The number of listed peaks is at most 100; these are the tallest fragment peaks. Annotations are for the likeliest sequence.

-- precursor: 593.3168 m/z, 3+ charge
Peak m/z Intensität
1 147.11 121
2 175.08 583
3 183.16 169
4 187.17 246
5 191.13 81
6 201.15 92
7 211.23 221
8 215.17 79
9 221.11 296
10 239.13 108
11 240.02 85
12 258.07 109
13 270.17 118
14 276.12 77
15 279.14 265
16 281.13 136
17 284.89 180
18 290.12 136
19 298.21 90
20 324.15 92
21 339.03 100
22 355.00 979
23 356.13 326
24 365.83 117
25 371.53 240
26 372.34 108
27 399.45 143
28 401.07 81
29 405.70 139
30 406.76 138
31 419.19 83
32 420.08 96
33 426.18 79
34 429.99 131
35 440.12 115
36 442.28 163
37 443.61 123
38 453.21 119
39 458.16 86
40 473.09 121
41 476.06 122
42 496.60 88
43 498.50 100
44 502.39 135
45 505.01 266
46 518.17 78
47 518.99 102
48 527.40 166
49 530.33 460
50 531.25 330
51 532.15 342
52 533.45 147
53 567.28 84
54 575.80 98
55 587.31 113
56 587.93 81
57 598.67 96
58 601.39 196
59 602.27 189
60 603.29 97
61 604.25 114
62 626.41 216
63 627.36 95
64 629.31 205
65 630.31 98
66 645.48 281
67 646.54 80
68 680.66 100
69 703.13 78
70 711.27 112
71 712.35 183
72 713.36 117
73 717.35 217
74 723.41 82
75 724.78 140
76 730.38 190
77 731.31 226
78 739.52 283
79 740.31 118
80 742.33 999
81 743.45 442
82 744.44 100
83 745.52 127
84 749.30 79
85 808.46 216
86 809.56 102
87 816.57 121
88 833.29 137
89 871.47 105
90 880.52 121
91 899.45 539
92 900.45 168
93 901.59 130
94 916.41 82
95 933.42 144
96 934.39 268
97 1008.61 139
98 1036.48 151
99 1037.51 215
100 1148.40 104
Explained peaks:
mz,ion
175.08,y1+ +R
290.12,y2+ +D
419.19,y3+ +E
532.15,y4+ +L
645.48,y5+ +L
742.33,y6+ +P
440.12,y7++ +H
270.17,b2+ +LR
527.40,b4+ +EQ
739.52,b6+ +VL
899.45,b7+ +C[+57.0215]
1036.48,b8+ +H
518.99,b8++
567.28,b9++ +P
680.66,b11++ +LL
626.41,b5+ or y10++
646.54,y5+ isotope
743.45,y6+ isotope
900.45,b7+ isotope
Plausible peptides:
1. LREQVLC[+57.0215]HPLLEDR - 99%
Elemental formula: C76H128N24O23S
Monoisotopic mass: 1776.9305 Da
Precursor mass error: -1.1 ppm
Bonds covered: 10 of 13

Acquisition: The sample was obtained from Homo sapiens. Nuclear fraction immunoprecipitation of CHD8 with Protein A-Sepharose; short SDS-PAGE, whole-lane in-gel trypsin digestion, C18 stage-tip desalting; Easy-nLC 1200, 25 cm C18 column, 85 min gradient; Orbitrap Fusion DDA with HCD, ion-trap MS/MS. Enzyme used for proteolysis: trypsin. Peptides were fragmented with HCD and the spectra were recorded on Orbitrap Fusion. Expect fragment mass errors of up to 0.5 m/z.